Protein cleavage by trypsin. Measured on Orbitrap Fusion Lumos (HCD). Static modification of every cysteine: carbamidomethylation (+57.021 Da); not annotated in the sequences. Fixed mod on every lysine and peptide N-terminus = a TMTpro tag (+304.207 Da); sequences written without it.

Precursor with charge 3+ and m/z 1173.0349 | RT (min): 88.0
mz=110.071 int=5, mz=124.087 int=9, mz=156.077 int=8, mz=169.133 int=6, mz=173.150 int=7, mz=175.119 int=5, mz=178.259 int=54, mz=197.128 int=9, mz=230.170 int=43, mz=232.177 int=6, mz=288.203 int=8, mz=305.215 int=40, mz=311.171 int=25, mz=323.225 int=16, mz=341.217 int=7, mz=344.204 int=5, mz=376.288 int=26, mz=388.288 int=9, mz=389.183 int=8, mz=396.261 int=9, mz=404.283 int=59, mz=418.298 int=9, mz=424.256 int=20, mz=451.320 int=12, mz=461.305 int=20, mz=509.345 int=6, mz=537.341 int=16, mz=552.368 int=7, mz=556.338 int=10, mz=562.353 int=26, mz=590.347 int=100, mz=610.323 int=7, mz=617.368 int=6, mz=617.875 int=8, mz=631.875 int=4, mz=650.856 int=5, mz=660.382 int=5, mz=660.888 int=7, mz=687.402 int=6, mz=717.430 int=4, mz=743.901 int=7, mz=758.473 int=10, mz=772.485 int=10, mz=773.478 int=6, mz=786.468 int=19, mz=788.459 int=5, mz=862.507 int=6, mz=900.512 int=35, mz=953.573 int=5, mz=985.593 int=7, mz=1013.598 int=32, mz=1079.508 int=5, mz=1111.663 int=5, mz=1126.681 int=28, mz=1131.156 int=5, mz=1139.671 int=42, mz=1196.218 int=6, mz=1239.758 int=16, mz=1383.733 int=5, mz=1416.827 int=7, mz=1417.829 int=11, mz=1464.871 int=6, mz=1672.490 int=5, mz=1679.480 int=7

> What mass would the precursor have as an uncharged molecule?
Neutral mass: 3516.083 Da; formula: (m/z − 1.00728) × 3.

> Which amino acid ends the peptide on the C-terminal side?
Lysine [K].

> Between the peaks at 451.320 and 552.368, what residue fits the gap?
The observed gap, 101.048, agrees with the residue mass of threonine (T), 101.048.

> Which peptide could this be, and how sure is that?
VGEPVNLLIPFQGKPRPQVTWTK (99%)

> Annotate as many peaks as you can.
{"451.320": "y1", "552.368": "y2", "1416.827": "y9", "953.573": "y11^2", "1139.671": "y14^2", "1196.218": "y15^2", "404.283": "b1", "461.305": "b2", "590.347": "b3", "687.402": "b4", "786.468": "b5", "900.512": "b6", "1013.598": "b7", "1126.681": "b8", "1239.758": "b9", "1131.156": "y14-NH3^2", "376.288": "a1", "562.353": "a3", "758.473": "a5", "169.133": "int. PV-CO", "197.128": "int. PV", "311.171": "int. PVN", "341.217": "int. NLL", "389.183": "int. TWT", "424.256": "int. PVNL", "537.341": "int. PVNLL", "862.507": "int. PFQGK", "305.215": "whole tag", "1417.829": "y9 iso1"}

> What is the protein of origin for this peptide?
Myosin-binding protein C, cardiac-type (Mybpc3, O70468), residues 983 to 1005.

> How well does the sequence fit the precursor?
From the calculated m/z, 1173.0340, an error of +0.8 ppm follows.

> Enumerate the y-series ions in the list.
y1, y2, y9, y11, y14 and y15.